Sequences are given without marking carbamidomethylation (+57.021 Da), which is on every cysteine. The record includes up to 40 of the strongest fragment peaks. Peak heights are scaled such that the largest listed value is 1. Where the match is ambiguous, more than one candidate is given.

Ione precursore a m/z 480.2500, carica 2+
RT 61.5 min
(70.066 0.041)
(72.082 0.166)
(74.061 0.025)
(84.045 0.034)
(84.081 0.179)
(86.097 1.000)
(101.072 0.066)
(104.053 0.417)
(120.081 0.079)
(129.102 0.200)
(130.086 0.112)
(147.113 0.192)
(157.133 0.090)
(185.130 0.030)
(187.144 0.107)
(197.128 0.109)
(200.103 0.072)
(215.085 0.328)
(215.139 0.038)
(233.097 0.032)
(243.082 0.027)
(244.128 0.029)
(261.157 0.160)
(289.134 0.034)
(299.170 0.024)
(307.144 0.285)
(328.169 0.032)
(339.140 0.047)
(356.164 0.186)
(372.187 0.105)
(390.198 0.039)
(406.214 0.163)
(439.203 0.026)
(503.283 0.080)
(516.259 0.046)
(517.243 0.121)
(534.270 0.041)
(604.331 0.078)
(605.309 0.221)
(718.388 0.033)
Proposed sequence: (-17.03)-QLMTLENK
Assignment confidence: very high, 99%
Molecular formula: C41H70N10O14S; Bonds covered: 5 of 7; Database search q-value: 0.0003; Taxon: Felis catus
Fragment annotation:
(70.066 0.041) [?]
(72.082 0.166) [?]
(74.061 0.025) [imm T]
(84.045 0.034) [a1]
(84.081 0.179) [imm K-NH3]
(86.097 1.000) [imm L/I]
(101.072 0.066) [imm Q]
(104.053 0.417) [imm M]
(120.081 0.079) [?]
(129.102 0.200) [y1-H2O]
(130.086 0.112) [y1-NH3]
(147.113 0.192) [y1]
(157.133 0.090) [?]
(185.130 0.030) [?]
(187.144 0.107) [internal TL-CO]
(197.128 0.109) [a2]
(200.103 0.072) [?]
(215.085 0.328) [internal MT-H2O]
(215.139 0.038) [internal TL]
(233.097 0.032) [internal MT]
(243.082 0.027) [?]
(244.128 0.029) [y2-NH3]
(261.157 0.160) [y2]
(289.134 0.034) [?]
(299.170 0.024) [?]
(307.144 0.285) [?]
(328.169 0.032) [a3]
(339.140 0.047) [b3-NH3]
(356.164 0.186) [b3]
(372.187 0.105) [y3-H2O]
(390.198 0.039) [y3]
(406.214 0.163) [?]
(439.203 0.026) [b4-H2O]
(503.283 0.080) [y4]
(516.259 0.046) [?]
(517.243 0.121) [?]
(534.270 0.041) [?]
(604.331 0.078) [y5]
(605.309 0.221) [?]
(718.388 0.033) [?]

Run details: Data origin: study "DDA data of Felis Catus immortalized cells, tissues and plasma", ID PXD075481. The sample was taken from Felis catus. Recorded for this sample: material: brain tissue; health: healthy. For digestion, trypsin was used. MS instrument: Q Exactive HF | fragmentation: HCD.